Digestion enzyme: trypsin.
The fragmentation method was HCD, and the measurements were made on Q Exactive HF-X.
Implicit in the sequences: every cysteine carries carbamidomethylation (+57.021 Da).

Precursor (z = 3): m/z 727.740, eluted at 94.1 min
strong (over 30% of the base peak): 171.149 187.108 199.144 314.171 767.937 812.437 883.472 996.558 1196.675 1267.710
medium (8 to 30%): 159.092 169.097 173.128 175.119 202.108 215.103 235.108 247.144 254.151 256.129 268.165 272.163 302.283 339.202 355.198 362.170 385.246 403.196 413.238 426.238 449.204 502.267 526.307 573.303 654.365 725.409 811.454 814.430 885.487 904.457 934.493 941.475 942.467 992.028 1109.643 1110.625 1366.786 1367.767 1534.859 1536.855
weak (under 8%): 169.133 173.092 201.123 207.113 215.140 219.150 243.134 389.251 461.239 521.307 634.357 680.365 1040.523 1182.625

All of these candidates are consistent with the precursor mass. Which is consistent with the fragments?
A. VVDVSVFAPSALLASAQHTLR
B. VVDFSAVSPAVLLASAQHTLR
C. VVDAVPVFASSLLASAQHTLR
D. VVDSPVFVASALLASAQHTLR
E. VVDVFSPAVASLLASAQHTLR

E - VVDVFSPAVASLLASAQHTLR. In terms of matched b and y ions, the counts are 15 for A, 13 for B, 13 for C, 14 for D and 20 for E.

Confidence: very high
Fragment ions: y1 at 175.119 | y3 at 389.251 | y4 at 526.307 | y5 at 654.365 | y6 at 725.409 | y7 at 812.437 | y8 at 883.472 | y9 at 996.558 | y10 at 1109.643 | y11 at 1196.675 | y12 at 1267.710 | y12++ at 634.357 | y13 at 1366.786 | y15 at 1534.859 | y15++ at 767.937 | y16++ at 811.454 | y19++ at 992.028 | b2 at 199.144 | b3 at 314.171 | b4 at 413.238 | a2 at 171.149 | a4 at 385.246 | int(PA) at 169.097 | int(SL-CO) at 173.128 | int(VD-CO) at 187.108 | int(SL) at 201.123 | int(FS-CO) at 207.113 | int(VD) at 215.103 | int(TL) at 215.140 | int(VF-CO) at 219.150 | int(FS) at 235.108 | int(VF) at 247.144 | int(ASL-H2O) at 254.151 | int(SPA) at 256.129 | int(PAV) at 268.165 | int(ASL) at 272.163 | int(PAVA) at 339.202 | int(SPAV) at 355.198 | int(DVF) at 362.170 | int(FSPA) at 403.196 | int(DVFS) at 449.204 | int(VDVF) at 461.239